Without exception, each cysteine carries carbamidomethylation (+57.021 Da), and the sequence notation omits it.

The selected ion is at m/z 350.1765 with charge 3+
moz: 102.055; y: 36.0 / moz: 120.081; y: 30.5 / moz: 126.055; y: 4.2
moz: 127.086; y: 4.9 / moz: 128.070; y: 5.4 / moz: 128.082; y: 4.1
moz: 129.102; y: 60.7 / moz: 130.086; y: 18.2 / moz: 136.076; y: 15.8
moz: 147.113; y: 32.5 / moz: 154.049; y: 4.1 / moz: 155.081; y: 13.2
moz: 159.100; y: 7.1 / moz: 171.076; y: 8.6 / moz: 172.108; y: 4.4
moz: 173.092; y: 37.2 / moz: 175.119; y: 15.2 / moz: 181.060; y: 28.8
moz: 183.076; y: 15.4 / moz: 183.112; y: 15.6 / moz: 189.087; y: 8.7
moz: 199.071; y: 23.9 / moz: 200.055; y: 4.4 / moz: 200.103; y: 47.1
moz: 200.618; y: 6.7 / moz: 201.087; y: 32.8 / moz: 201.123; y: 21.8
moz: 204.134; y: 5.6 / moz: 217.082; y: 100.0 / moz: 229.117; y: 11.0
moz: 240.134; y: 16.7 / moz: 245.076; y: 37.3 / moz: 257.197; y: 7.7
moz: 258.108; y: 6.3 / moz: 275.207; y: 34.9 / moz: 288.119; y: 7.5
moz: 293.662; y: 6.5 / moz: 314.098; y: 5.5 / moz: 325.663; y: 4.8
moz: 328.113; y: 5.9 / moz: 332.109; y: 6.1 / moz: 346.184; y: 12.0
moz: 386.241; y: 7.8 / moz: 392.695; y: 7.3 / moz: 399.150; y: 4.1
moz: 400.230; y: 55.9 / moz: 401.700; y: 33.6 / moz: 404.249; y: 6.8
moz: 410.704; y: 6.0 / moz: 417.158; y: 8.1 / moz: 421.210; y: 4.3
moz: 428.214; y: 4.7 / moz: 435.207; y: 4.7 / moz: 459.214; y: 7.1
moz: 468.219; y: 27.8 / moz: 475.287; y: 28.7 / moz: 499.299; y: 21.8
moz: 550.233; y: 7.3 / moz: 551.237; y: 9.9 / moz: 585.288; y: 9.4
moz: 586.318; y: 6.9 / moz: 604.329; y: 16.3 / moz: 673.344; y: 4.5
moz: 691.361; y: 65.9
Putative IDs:
* LDESEAEKK (secure, 99%)
Theoretical neutral mass: 1047.5084 Da
Share of listed intensity explained: 43%
Cleavages seen: 8 of 8
Measured neutral mass: 1047.508 Da
Order taken from the database: none
Labelled peaks:
  147.11 y1
  275.21 y2
  404.25 y3
  475.29 y4
  604.33 y5
  691.36 y6
  346.18 y6++
  410.70 y7++
  468.22 y8++
  229.12 b2
  129.10 y1-H2O
  130.09 y1-NH3
  257.20 y2-H2O
  386.24 y3-H2O
  586.32 y5-H2O
  293.66 y5-H2O++
  673.34 y6-H2O
  401.70 y7-H2O++
  459.21 y8-H2O++
  201.12 a2
  288.12 internal SEA
  314.10 internal DES-H2O
  332.11 internal DES
  417.16 internal ESEA
  102.06 imm E

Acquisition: Species sampled: Marchantia polymorpha. Protease used: trypsin. Fragmentation by HCD; spectra measured on Q Exactive Plus.